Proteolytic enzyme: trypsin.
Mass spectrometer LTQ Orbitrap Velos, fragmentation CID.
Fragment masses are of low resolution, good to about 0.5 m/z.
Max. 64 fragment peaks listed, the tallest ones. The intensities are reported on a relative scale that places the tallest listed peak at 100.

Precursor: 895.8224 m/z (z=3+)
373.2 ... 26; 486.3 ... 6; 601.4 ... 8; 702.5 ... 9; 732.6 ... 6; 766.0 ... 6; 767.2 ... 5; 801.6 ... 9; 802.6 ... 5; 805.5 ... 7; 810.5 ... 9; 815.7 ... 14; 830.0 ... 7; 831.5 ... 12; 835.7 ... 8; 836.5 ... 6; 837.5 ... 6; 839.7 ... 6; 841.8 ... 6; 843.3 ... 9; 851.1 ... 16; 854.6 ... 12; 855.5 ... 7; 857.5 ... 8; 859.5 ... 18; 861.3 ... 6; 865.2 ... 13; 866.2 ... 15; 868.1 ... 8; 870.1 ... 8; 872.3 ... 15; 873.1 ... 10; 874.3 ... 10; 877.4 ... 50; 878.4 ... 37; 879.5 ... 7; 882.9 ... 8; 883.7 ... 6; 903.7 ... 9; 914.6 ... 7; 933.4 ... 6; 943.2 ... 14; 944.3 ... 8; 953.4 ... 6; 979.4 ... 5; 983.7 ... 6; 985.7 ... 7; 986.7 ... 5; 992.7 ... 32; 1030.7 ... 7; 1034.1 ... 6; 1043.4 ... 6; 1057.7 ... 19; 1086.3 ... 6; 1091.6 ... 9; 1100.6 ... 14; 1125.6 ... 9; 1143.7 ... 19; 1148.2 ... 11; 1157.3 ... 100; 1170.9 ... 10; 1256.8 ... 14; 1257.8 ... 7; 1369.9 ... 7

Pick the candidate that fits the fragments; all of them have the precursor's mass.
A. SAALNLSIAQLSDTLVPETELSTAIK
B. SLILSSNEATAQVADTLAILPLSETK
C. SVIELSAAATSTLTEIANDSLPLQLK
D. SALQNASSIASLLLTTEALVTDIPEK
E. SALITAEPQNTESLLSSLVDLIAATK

Candidate D.

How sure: 99%
Peaks accounted for: y3 (373.2), y4 (486.3), y5 (601.4), y6 (702.5), y7 (801.6), y7+i (802.6), b17(2+) (851.1), b9 or y16(2+) (872.3), b18-H2O(2+) (877.4), y8 (914.6), b19(2+) (943.2), b20-H2O(2+) (983.7), y9 (985.7), y9+i (986.7), b20(2+) (992.7), b21-H2O(2+) (1034.1), b22-H2O(2+) (1091.6), b22(2+) (1100.6), b12-H2O (1125.6), y22(2+) or b12 (1143.7), b23-H2O(2+) (1148.2), b23(2+) (1157.3), b13 (1256.8), b13+i (1257.8), b14 (1369.9)